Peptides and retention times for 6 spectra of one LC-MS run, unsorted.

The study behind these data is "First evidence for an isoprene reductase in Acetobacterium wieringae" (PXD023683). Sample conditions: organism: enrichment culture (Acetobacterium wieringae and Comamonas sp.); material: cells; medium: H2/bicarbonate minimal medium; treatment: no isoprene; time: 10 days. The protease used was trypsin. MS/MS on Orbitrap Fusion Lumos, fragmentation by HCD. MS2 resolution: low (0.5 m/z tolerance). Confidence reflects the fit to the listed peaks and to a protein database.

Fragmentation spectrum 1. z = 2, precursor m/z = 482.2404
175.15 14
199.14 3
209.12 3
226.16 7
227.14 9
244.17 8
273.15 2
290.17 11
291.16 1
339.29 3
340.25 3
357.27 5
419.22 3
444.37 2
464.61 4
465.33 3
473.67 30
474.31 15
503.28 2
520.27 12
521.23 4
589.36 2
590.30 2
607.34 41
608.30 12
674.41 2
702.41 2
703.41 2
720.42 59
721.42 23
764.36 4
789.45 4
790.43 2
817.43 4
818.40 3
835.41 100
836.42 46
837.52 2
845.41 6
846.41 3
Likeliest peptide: KDLSTEDR 99%
Labelled peaks:
175.15,y1
290.17,y2
419.22,y3
520.27,y4
607.34,y5
720.42,y6
835.41,y7
244.17,b2
357.27,b3
444.37,b4
674.41,b6
789.45,b7
702.41,y6-H2O
817.43,y7-H2O
226.16,b2-H2O
227.14,b2-NH3
339.29,b3-H2O
340.25,b3-NH3
521.23,y4+i
608.30,y5+i
721.42,y6+i
790.43,b7+i
836.42,y7+i
RT (min): 19.6

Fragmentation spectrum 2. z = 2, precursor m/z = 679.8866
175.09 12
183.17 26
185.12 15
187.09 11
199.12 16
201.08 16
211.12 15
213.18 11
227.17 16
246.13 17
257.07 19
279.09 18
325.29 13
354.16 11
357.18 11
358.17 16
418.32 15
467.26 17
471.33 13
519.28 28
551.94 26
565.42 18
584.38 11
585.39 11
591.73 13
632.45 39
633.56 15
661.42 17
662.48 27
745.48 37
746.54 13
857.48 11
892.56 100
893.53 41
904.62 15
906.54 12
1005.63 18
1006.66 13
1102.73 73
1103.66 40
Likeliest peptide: AANPIFIITGDVK 99%
Labelled peaks:
246.13,y2
418.32,y4
519.28,y5
632.45,y6
745.48,y7
892.56,y8
1005.63,y9
1102.73,y10
551.94,y10(2+)
257.07,b3
354.16,b4
467.26,b5
633.56,y6+i
746.54,y7+i
893.53,y8+i
1006.66,y9+i
1103.66,y10+i
RT (min): 39.6

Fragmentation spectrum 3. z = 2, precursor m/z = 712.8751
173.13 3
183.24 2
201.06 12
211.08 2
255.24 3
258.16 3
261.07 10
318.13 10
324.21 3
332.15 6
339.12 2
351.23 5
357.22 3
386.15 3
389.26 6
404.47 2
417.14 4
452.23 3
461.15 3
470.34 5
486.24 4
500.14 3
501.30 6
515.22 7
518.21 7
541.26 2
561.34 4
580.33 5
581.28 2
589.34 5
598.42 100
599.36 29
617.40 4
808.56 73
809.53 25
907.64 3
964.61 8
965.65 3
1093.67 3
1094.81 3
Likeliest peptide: AEMEGVPLPPGVTK 99%
Labelled peaks:
501.30,y5
598.42,y6
808.56,y8
907.64,y9
964.61,y10
1093.67,y11
201.06,b2
332.15,b3
461.15,b4
518.21,b5
617.40,b6
580.33,y6-H2O
183.24,b2-H2O
500.14,b5-H2O
173.13,a2
589.34,a6
809.53,y8+i
965.65,y10+i
RT (min): 33.8

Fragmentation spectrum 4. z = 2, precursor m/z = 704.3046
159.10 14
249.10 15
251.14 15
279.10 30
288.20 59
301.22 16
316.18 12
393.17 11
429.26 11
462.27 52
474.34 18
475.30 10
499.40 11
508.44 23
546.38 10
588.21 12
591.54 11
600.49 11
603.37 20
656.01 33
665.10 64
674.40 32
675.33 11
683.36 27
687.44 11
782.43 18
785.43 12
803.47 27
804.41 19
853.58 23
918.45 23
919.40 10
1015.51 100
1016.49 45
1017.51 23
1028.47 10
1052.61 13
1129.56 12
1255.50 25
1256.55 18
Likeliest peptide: YDNPDEAEADIR 99%
Labelled peaks:
288.20,y2
474.34,y4
603.37,y5
674.40,y6
803.47,y7
918.45,y8
1015.51,y9
508.44,y9(2+)
1129.56,y10
279.10,b2
393.17,b3
785.43,y7-H2O
499.40,y9-H2O(2+)
588.21,b5-NH3
251.14,a2
462.27,a4
675.33,y6+i
919.40,y8+i
1016.49,y9+i
RT (min): 26.8

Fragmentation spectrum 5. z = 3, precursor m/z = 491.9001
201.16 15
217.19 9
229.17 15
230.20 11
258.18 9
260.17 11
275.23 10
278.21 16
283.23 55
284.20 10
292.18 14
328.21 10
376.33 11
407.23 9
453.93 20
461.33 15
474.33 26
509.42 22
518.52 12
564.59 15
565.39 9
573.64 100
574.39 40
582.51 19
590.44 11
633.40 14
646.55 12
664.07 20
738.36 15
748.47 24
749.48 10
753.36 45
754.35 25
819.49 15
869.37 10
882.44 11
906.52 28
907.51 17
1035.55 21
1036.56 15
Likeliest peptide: FYQESADEQTKK 99%
Labelled peaks:
275.23,y2
376.33,y3
633.40,y5
748.47,y6
819.49,y7
906.52,y8
453.93,y8(2+)
1035.55,y9
518.52,y9(2+)
582.51,y10(2+)
664.07,y11(2+)
509.42,y9-H2O(2+)
283.23,a2
749.48,y6+i
907.51,y8+i
1036.56,y9+i
RT (min): 22.1

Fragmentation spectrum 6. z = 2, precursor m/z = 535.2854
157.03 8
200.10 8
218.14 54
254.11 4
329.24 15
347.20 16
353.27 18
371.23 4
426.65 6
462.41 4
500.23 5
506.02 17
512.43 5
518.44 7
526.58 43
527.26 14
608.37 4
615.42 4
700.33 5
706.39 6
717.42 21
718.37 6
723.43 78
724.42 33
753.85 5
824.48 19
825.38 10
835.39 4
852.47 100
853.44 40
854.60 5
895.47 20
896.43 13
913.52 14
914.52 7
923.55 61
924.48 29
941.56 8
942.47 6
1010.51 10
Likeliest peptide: RPVPTGDEAK 99%
Labelled peaks:
218.14,y2
347.20,y3
717.42,y7
913.52,y9
254.11,b2
353.27,b3
608.37,b6
723.43,b7
852.47,b8
923.55,b9
200.10,y2-H2O
329.24,y3-H2O
700.33,y7-NH3
706.39,b7-NH3
835.39,b8-NH3
824.48,a8
895.47,y9-H2O or a9
526.58,parent-H2O(2+)
527.26,parent-NH3(2+)
718.37,y7+i
724.42,b7+i
853.44,b8+i
914.52,y9+i
924.48,b9+i
RT (min): 20.4